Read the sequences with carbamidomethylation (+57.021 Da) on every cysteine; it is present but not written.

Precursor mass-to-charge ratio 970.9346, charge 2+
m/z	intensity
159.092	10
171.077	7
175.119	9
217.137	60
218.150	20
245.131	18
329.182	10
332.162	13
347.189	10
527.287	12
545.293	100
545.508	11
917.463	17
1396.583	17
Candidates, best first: {"MLSWDEFDKEDPTEAK": "strong, 90%"}
PTMs: none; Elemental formula: C85H125N19O31S; Theoretical neutral mass: 1939.8510 Da; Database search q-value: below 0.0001; Protein: Ribonucleoside-diphosphate reductase subunit beta (nrdB, Q9I4I2); Protein's organism: Pseudomonas aeruginosa; Observed mass: 1939.855 Da; Stretches of unproven order: M1-L2, W4-D8, K9-D11, P12-T13, A15-K16
Fragment matches: 218.15: y(2); 347.19: y(3); 545.29: y(5); 917.46: y(8); 245.13: b(2); 332.16: b(3); 1396.58: b(11); 329.18: y(3)-H2O; 527.29: y(5)-H2O; 217.14: a(2); 159.09: imm(W)

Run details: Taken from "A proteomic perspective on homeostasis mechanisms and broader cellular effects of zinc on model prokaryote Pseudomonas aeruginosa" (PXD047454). The origin of the sample is Pseudomonas aeruginosa PAO1. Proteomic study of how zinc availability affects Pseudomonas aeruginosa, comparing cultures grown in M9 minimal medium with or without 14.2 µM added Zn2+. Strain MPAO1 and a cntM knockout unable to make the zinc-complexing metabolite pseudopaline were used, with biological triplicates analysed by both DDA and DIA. The sample: material: cells; medium: M9 minimal medium; time: 16 h (mid-log phase). Cleaved with trypsin. Run on Q Exactive.